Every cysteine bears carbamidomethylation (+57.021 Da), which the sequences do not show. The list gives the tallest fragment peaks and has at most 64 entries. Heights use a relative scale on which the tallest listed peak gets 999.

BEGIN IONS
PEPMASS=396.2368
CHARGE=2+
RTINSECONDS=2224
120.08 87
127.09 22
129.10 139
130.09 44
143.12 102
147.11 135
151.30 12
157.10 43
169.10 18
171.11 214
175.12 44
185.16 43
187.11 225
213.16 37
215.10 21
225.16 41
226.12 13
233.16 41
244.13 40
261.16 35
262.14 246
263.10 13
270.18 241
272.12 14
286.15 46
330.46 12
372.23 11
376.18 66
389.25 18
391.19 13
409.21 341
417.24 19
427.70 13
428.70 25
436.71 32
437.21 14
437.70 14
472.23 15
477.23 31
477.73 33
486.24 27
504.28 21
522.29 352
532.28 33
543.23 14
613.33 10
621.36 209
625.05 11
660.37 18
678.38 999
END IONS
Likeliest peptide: IGVLFDK (secure, 99%)
Elemental formula: C38H62N8O10; Theoretical neutral mass: 790.4589 Da; Precursor mass error: +0.2 ppm; Intensity explained: 82%; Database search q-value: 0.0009; From protein: Pre-mRNA-processing factor 39 (prp-39, Q22961); Protein positions: 236-242; Taxon: Caenorhabditis elegans
Assignments:
678.38  y(6)
522.29  y(4)
409.21  y(3)
262.14  y(2)
270.18  b(3)
171.11  b(2)
621.36  y(5)
129.10  y(1)-H2O
147.11  y(1)
143.12  a(2)
120.08  imm F
376.18  int(LFD)
130.09  y(1)-NH3
157.10  int(GV)
185.16  int(VL-CO)
233.16  int(LF-CO)
244.13  y(2)-H2O
213.16  int(VL)
261.16  int(LF)
504.28  y(4)-H2O
660.37  y(6)-H2O
263.10  int(FD)
391.19  y(3)-H2O

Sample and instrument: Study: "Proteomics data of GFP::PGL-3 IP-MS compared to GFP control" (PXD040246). Species: Caenorhabditis elegans. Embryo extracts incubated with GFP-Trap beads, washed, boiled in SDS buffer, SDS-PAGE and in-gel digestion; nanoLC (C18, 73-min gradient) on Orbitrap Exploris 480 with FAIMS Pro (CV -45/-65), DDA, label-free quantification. Digestion enzyme: trypsin. MS2 spectra: HCD, acquired on Orbitrap Exploris 480.